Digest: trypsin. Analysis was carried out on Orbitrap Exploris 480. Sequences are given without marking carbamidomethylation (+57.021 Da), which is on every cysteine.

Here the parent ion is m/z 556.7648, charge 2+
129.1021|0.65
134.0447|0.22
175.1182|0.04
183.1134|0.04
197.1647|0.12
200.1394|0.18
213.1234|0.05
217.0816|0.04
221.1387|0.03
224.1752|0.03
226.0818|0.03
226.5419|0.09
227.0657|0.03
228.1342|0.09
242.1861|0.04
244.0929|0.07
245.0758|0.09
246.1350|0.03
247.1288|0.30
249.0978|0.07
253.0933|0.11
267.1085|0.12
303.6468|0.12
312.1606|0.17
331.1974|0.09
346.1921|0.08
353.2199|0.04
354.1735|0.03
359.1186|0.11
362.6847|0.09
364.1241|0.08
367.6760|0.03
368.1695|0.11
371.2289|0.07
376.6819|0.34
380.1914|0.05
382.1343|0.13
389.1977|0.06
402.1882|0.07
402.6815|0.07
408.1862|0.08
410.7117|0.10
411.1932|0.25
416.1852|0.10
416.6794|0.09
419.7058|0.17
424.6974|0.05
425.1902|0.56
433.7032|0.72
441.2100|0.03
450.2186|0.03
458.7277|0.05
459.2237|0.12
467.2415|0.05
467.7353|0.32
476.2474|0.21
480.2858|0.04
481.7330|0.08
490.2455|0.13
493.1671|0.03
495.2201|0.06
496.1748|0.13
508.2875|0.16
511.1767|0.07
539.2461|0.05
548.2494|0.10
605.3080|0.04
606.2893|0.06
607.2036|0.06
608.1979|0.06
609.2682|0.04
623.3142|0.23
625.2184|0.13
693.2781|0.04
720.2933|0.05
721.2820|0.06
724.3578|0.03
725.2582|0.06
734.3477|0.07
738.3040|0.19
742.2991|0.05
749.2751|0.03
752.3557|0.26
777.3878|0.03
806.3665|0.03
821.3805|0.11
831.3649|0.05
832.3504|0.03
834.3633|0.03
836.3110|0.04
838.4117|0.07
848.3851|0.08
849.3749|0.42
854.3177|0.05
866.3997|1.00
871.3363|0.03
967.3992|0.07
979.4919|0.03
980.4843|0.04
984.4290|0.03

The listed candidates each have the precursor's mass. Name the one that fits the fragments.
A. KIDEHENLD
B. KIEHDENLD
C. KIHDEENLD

KIEHDENLD, labeled B.

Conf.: 99%
Explained peaks:
134.0447	y1
200.1394	internal NL-CO
217.0816	internal DE-CO
224.1752	b2-H2O
226.0818	internal EN-H2O
227.0657	internal DE-H2O
228.1342	internal NL
242.1861	b2
244.0929	internal EN
245.0758	internal DE
246.1350	b4-NH3++
247.1288	y2
249.0978	internal EH-H2O
253.0933	internal HD
267.1085	internal EH
303.6468	b5-NH3++
312.1606	b5++
353.2199	b3-H2O
359.1186	internal DEN
364.1241	internal EHD-H2O
367.6760	b6-H2O++
368.1695	b6-NH3++
371.2289	b3
376.6819	b6++
380.1914	internal IEH
382.1343	internal EHD
424.6974	b7-H2O++
425.1902	b7-NH3++
433.7032	b7++
481.7330	b8-NH3++
490.2455	b8++
495.2201	internal IEHD
496.1748	internal HDEN
508.2875	b4
511.1767	internal EHDE
548.2494	prec-NH3++
605.3080	b5-H2O
606.2893	b5-NH3
623.3142	b5
724.3578	a6
734.3477	b6-H2O
742.2991	y6
752.3557	b6
848.3851	b7-H2O
849.3749	b7-NH3
854.3177	y7-NH3
866.3997	b7
871.3363	y7
967.3992	y8-NH3
979.4919	b8
984.4290	y8